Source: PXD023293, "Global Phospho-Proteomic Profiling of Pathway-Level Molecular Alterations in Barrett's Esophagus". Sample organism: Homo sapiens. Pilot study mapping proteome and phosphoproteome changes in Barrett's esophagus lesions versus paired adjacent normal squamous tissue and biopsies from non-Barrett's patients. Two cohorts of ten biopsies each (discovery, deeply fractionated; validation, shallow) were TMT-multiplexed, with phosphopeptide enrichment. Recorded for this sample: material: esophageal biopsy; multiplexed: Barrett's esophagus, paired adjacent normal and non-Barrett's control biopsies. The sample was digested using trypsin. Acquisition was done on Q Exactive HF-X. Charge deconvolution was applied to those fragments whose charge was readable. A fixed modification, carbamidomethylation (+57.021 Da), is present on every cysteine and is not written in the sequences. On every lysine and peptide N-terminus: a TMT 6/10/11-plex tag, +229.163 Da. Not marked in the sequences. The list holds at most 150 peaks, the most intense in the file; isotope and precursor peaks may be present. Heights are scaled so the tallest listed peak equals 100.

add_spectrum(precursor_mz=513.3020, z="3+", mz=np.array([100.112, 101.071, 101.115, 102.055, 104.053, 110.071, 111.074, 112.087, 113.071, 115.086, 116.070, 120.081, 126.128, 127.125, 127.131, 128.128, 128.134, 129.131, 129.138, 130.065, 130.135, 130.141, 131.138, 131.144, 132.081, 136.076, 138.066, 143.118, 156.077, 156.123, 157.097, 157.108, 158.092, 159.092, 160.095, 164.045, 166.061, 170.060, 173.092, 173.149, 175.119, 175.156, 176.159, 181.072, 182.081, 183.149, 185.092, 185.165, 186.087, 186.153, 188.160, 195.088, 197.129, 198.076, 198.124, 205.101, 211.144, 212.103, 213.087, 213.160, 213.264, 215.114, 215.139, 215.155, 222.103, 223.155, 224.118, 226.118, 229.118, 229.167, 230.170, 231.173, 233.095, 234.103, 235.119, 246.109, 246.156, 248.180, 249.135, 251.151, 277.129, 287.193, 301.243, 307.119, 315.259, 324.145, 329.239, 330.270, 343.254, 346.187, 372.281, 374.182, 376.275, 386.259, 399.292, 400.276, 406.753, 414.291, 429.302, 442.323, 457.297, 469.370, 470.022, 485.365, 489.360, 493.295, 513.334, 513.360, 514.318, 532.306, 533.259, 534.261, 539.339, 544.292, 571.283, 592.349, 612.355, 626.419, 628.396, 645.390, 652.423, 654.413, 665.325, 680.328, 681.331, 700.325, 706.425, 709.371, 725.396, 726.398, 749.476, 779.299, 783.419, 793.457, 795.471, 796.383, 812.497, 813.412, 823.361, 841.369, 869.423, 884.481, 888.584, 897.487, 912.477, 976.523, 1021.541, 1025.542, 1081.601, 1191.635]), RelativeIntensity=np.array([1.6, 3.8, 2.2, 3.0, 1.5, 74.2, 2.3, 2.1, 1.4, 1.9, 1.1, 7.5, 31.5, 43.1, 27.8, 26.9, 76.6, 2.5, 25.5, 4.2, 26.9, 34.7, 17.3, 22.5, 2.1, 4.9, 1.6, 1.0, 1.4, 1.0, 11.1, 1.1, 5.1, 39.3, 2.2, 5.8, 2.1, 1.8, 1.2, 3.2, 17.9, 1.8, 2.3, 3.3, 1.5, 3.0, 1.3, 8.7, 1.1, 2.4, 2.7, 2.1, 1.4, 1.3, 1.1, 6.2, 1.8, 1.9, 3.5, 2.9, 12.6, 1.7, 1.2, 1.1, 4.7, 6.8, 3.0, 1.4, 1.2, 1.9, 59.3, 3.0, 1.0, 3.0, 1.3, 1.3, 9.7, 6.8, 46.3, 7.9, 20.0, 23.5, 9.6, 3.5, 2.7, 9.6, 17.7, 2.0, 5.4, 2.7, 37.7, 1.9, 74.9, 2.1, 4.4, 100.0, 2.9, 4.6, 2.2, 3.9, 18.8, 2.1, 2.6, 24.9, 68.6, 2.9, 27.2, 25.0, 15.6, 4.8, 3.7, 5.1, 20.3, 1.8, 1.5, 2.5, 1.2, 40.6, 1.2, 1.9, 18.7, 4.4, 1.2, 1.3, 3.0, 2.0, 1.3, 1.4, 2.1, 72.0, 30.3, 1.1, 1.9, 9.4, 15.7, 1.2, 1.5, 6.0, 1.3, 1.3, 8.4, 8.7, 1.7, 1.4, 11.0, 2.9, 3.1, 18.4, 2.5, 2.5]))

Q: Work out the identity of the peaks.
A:
376.275: y1 +K
489.360: y2 +L
626.419: y3 +H
812.497: y4 +W
406.753: y4^2+
1081.601: y7 +GPD
329.239: b1 +V
457.297: b2 +Q
726.398: b5 +GPD
912.477: b6 +W
795.471: y4-NH3
709.371: b5-NH3
301.243: a1
429.302: a2
884.481: a6
101.071: immonium Q
110.071: immonium H
159.092: immonium W
230.170: cleaved tag
126.128: reporter
127.125: reporter
127.131: reporter
128.128: reporter
128.134: reporter
129.131: reporter
129.138: reporter
130.135: reporter
130.141: reporter
131.138: reporter
131.144: reporter
111.074: immonium H iso1
160.095: immonium W iso1
231.173: cleaved tag iso1

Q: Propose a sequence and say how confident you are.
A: VQGPDWHLK
Probability: 99%

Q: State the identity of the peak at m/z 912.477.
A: Ion: b6. m/z: 912.477. Corresponds to the first 6 residues (VQGPDW), charge 1+.